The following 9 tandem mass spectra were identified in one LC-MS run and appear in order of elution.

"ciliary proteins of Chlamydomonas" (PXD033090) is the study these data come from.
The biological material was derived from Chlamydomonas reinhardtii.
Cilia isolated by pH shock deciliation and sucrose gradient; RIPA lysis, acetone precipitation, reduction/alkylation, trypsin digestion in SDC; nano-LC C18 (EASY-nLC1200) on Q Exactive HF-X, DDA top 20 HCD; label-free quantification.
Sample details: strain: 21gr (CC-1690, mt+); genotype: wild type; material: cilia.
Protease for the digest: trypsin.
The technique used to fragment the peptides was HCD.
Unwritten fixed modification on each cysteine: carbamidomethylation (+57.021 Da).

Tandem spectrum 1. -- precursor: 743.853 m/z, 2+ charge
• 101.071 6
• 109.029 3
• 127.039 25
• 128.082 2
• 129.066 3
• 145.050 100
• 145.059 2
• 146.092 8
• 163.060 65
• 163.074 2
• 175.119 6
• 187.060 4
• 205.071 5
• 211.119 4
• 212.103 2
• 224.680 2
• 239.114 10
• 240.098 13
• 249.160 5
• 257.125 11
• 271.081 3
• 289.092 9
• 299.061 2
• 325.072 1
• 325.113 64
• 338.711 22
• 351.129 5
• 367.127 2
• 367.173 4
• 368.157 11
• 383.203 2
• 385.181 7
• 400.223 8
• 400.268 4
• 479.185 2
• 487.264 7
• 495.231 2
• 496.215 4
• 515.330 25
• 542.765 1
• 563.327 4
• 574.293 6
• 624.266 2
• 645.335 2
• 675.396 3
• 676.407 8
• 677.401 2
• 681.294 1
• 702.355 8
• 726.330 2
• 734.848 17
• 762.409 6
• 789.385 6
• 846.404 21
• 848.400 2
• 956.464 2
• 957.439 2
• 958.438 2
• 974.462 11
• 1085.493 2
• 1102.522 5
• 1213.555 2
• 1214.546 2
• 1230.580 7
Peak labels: 175.12 (y1+); 487.26 (y4+); 574.29 (y5+); 645.34 (y6+); 702.36 (y7+); 789.39 (y8+); 846.40 (y9+); 974.46 (y10+); 1102.52 (y11+); 1230.58 (y12+); 257.13 (b2+); 385.18 (b3+); 383.20 (y3-NH3+); 956.46 (y10-H2O+); 957.44 (y10-NH3+); 1085.49 (y11-NH3+); 542.77 (y11-H2O++); 1213.56 (y12-NH3+); 239.11 (b2-H2O+); 240.10 (b2-NH3+); 367.17 (b3-H2O+); 368.16 (b3-NH3+); 495.23 (b4-H2O+); 496.22 (b4-NH3+); 624.27 (b5-NH3+); 681.29 (b6-NH3+); 101.07 (a1+); 734.85 (prec-H2O++); 958.44 (y10-NH3+ 13C)
Candidate peptides:
1) QQQQQGSGASSPQR (very strong)
Mods: none; Elemental formula: C57H95N23O24; Intensity explained: 31%; Bonds covered: 10 of 13; Protein: Alpha-tubulin N-acetyltransferase (CHLRE_07g345150v5, A0A2K3DKX5); Location: 330-343

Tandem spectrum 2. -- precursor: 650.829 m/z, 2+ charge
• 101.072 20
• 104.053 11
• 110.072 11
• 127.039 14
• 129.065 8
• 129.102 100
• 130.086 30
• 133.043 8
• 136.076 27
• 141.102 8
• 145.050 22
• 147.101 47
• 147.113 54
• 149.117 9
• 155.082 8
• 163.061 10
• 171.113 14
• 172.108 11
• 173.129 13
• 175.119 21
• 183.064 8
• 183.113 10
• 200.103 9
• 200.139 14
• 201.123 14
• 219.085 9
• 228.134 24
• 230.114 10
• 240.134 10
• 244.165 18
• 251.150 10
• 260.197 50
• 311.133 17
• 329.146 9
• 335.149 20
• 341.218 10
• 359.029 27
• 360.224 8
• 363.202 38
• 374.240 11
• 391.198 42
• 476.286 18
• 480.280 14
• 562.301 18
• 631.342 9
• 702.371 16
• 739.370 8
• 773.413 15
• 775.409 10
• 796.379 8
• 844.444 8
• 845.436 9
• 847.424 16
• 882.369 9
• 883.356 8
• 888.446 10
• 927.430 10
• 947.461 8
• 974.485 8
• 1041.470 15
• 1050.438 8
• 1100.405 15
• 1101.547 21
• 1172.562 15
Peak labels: 147.11 (y1+); 360.22 (y4+); 631.34 (y7+); 702.37 (y8+); 773.41 (y9+); 844.44 (y10+); 1101.55 (y12+); 200.10 (b2+); 129.10 (y1-H2O+); 130.09 (y1-NH3+); 200.14 (y2-H2O+); 201.12 (y2-NH3+); 311.13 (b3-NH3+); 101.07 (a1+); 172.11 (a2+); 329.15 (internal-AQE)
Candidate peptides:
1) QAQEAAAAAEAAAK (very strong)
Mods: none; Elemental formula: C53H89N17O21; Intensity explained: 32%; Bonds covered: 7 of 13; Protein: Flagellar associated protein (CHLRE_02g077600v5, A0A2K3E0D7); Location: 412-425

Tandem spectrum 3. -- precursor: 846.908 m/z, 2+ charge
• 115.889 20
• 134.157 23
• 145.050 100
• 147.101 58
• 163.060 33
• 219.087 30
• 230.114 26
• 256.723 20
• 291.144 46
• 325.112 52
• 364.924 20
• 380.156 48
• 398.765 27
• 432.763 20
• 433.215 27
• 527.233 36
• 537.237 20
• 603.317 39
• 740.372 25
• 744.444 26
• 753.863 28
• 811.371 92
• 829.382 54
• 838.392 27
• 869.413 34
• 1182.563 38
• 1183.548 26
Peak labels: 433.22 (y5+); 603.32 (y7+); 740.37 (y8+); 869.41 (y9+); 1182.56 (y13+); 753.86 (y17++); 380.16 (b5-H2O+); 537.24 (b12-NH3++); 838.39 (prec-NH3++)
Candidate peptides:
1) EGPGGLGQGAEHGIGSGGR (strong)
Mods: none; Elemental formula: C68H109N25O26; Intensity explained: 29%; Bonds covered: 6 of 18; Protein: Uncharacterized protein (CHLRE_17g727550v5, A0A2K3CQR7); Location: 1688-1706

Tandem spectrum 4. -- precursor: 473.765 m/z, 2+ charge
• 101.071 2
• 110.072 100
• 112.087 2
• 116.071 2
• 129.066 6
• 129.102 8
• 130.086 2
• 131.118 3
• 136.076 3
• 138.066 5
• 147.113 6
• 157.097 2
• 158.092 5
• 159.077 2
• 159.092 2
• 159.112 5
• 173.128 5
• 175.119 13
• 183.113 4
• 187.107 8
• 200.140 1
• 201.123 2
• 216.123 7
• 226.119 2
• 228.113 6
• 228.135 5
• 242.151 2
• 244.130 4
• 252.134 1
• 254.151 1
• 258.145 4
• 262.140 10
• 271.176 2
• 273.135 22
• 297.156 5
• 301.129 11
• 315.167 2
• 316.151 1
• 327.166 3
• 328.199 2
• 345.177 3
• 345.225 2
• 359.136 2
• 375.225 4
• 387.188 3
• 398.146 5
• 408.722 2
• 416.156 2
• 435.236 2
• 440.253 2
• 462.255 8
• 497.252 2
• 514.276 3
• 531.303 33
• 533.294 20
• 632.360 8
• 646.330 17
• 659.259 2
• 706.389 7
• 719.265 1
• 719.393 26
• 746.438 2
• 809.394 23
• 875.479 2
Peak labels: 147.11 (y1+); 262.14 (y2+); 375.23 (y3+); 462.26 (y4+); 533.29 (y5+); 632.36 (y6+); 719.39 (y7+); 875.48 (y9+); 129.07 (b2+); 228.14 (b3+); 315.17 (b4+); 129.10 (y1-H2O+); 130.09 (y1-NH3+); 244.13 (y2-H2O+); 258.15 (y5-H2O++); 297.16 (b4-H2O+); 101.07 (a2+); 200.14 (a3+); 316.15 (internal-SLD); 345.18 (internal-SVAS); 387.19 (internal-ASLD)
Candidate peptides:
1) AGVSVASLDK (very strong)
Mods: none; Elemental formula: C40H71N11O15; Intensity explained: 29%; Bonds covered: 9 of 9
Probably mixed in: HYDWGLR, 2+, precursor 473.73. Ions: 175.12 (y1+); 301.13 (b2+); 345.23 (y3+); 416.16 (b3+); 531.30 (y4+); 646.33 (y5+); 659.26 (b5+); 809.39 (y6+)

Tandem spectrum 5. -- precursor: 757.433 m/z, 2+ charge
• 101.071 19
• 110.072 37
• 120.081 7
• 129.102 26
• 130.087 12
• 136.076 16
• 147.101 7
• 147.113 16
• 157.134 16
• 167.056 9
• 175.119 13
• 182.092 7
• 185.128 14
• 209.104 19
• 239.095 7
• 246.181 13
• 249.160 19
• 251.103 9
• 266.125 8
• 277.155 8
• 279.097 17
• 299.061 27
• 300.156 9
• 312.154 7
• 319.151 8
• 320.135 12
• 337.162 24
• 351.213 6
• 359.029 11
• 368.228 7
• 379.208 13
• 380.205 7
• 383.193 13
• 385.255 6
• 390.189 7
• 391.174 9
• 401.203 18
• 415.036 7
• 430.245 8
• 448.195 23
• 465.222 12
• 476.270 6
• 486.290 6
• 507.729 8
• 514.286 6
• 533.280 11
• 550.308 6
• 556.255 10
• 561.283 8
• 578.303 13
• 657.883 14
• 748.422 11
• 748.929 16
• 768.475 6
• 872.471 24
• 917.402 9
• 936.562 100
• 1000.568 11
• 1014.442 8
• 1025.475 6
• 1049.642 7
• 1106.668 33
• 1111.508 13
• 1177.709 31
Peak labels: 175.12 (y1+); 385.26 (y3+); 768.48 (y8+); 936.56 (y10+); 1049.64 (y11+); 1106.67 (y12+); 1177.71 (y13+); 657.88 (y14++); 337.16 (b3+); 465.22 (b5+); 578.30 (b6+); 368.23 (y3-NH3+); 182.09 (b2-H2O+); 319.15 (b3-H2O+); 320.14 (b3-NH3+); 390.19 (b4-H2O+); 391.17 (b4-NH3+); 448.20 (b5-NH3+); 561.28 (b6-NH3+); 101.07 (a1+); 550.31 (a6+); 748.42 (prec-H2O++); 157.13 (internal-LA-CO); 185.13 (internal-LA); 209.10 (internal-AH); 266.13 (internal-HAG); 379.21 (internal-HAGL); 110.07 (immonium H); 748.93 (prec-H2O++ 13C)
Candidate peptides:
1) QAHAGLPAGLAAAPLR (very strong)
Mods: none; Elemental formula: C67H112N22O18; Intensity explained: 56%; Bonds covered: 8 of 15; Protein: Uncharacterized protein (CHLRE_11g482001v5, A0A2K3D8S7); Location: 299-314

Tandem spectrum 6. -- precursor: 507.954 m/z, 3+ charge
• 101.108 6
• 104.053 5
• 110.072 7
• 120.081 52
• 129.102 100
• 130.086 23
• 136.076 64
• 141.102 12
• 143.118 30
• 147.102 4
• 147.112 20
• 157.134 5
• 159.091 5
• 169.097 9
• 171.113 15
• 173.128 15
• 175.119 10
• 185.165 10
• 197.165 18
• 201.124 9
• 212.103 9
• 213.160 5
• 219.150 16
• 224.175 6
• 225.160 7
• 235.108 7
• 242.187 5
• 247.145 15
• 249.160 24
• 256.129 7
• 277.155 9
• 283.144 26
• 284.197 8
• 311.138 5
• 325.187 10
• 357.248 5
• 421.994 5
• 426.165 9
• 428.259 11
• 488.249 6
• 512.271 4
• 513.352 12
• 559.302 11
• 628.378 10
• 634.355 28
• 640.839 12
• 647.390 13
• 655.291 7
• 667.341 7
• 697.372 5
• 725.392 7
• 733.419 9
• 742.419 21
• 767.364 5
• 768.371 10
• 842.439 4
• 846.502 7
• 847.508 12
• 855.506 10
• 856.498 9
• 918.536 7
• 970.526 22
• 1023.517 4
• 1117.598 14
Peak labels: 147.11 (y1+); 357.25 (y3+); 513.35 (y4+); 628.38 (y5+); 742.42 (y6+); 855.51 (y7+); 428.26 (y7++); 970.53 (y8+); 1117.60 (y9+); 559.30 (y9++); 640.84 (y10++); 697.37 (y11++); 242.19 (b2+); 667.34 (b5+); 129.10 (y1-H2O+); 130.09 (y1-NH3+); 725.39 (y6-NH3+); 224.18 (b2-H2O+); 225.16 (b2-NH3+); 101.11 (a1+); 426.17 (internal-YFD); 120.08 (immonium F); 136.08 (immonium Y)
Candidate peptides:
1) KLYFDLNDRPLK (very strong)
Mods: none; Elemental formula: C71H112N18O19; Intensity explained: 51%; Bonds covered: 10 of 11; Protein: Dynein 14 kDa light chain, flagellar outer arm (Q39591); Location: 46-57

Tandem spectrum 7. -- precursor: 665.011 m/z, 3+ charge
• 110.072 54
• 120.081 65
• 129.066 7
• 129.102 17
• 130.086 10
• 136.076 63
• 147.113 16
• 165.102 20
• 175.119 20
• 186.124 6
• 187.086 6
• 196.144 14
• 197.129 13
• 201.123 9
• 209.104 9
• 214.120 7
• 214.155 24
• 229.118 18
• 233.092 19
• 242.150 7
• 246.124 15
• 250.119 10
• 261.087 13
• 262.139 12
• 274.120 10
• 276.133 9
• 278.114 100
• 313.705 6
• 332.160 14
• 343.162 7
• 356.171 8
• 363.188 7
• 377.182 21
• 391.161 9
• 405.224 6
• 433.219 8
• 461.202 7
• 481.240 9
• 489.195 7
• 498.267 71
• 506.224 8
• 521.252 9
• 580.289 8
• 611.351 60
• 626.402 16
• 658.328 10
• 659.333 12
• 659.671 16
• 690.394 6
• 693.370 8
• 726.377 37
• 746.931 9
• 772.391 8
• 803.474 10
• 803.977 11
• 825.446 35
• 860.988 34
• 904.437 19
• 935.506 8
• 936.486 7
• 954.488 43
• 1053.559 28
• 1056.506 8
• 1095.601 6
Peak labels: 147.11 (y1+); 262.14 (y2+); 363.19 (y3+); 904.44 (y9+); 521.25 (y10++); 772.39 (y14++); 242.15 (b2+); 129.10 (y1-H2O+); 130.09 (y1-NH3+); 209.10 (y4-NH3++); 433.22 (b4-NH3+); 580.29 (b5-NH3+); 693.37 (b6-NH3+); 935.51 (b8-NH3+); 658.33 (b12-NH3++); 214.16 (a2+); 659.33 (prec-NH3+++); 343.16 (internal-DIN); 356.17 (internal-AHF); 110.07 (immonium H); 120.08 (immonium F); 659.67 (prec-NH3+++ 13C)
Candidate peptides:
1) QIAHFLLEHGADINATDK (strong)
Mods: none; Elemental formula: C88H137N25O28; Intensity explained: 29%; Bonds covered: 7 of 17; Protein: Flagellar associated protein (CHLRE_14g614850v5, A0A2K3CXH6); Location: 119-136
Probably mixed in: YNVEVDLPPER, 2+, precursor 665.84. Ions: 175.12 (y1+); 278.11 (b2+); 377.18 (b3+); 498.27 (y4+); 506.22 (b4+); 611.35 (y5+); 726.38 (y6+); 825.45 (y7+); 954.49 (y8+); 1053.56 (y9+)

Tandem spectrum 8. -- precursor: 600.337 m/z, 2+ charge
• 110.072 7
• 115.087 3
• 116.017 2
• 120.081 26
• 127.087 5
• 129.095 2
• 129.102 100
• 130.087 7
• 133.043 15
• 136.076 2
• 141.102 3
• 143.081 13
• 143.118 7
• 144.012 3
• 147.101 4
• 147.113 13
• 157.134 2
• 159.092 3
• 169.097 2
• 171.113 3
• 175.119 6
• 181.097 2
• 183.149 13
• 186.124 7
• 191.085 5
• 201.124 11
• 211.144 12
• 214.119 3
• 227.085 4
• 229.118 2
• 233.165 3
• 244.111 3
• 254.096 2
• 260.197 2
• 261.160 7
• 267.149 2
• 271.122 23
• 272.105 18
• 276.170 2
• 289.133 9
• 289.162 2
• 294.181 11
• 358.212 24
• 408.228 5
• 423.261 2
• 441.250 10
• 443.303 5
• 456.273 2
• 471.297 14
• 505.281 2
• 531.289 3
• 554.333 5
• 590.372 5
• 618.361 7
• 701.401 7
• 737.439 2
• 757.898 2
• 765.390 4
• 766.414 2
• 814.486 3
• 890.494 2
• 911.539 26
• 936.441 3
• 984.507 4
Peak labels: 147.11 (y1+); 294.18 (y2+); 441.25 (y3+); 554.33 (y4+); 701.40 (y5+); 814.49 (y6+); 911.54 (y7+); 456.27 (y7++); 289.13 (b2+); 129.10 (y1-H2O+); 130.09 (y1-NH3+); 276.17 (y2-H2O+); 271.12 (b2-H2O+); 272.11 (b2-NH3+); 133.04 (a1+); 358.21 (internal-PIF); 408.23 (internal-FLF); 471.30 (internal-PIFL); 618.36 (internal-PIFLF); 120.08 (immonium F)
Candidate peptides:
1) CKPIFLFFK (very strong)
Mods: only the fixed ones; Elemental formula: C61H90N12O11S; Intensity explained: 64%; Bonds covered: 7 of 8; Protein: Dynein 14 kDa light chain, flagellar outer arm (Q39591); Location: 76-84

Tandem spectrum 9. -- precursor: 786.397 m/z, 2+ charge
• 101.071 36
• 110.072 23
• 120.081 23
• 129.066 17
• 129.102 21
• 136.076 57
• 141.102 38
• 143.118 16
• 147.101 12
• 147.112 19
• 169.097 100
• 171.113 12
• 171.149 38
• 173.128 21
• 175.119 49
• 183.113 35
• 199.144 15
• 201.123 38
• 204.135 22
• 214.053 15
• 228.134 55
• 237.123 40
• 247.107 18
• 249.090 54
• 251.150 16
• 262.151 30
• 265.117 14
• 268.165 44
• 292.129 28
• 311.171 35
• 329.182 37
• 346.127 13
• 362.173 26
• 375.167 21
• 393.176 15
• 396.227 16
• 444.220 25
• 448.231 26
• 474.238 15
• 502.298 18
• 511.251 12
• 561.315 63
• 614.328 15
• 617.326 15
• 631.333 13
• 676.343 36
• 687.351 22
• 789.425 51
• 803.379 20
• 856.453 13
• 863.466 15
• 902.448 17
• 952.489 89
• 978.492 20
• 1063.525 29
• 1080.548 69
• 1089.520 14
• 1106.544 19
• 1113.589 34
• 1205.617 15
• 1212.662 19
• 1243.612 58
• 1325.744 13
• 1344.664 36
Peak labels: 175.12 (y1+); 262.15 (y2+); 448.23 (y3+); 561.32 (y4+); 676.34 (y5+); 789.43 (y6+); 952.49 (y7+); 1080.55 (y8+); 1243.61 (y9+); 1344.66 (y10+); 129.07 (b2+); 228.13 (b3+); 329.18 (b4+); 1063.53 (y8-NH3+); 311.17 (b4-H2O+); 474.24 (b5-H2O+); 1106.54 (b10-H2O+); 101.07 (a2+); 143.12 (internal-AV-CO); 171.11 (internal-AV); 173.13 (internal-VT-CO); 183.11 (internal-VT-H2O); 201.12 (internal-VT); 237.12 (internal-TY-CO); 247.11 (internal-TY-H2O); 265.12 (internal-TY); 292.13 (internal-YQ); 375.17 (internal-TYQ-H2O); 393.18 (internal-TYQ); 136.08 (immonium Y)
Candidate peptides:
1) GAVTYQYIDLWSR (very strong)
Mods: none; Elemental formula: C73H106N18O21; Intensity explained: 57%; Bonds covered: 11 of 12; Protein: Fibrocystin-L (CHLRE_07g340450v5, A0A2K3DKH4); Location: 2304-2316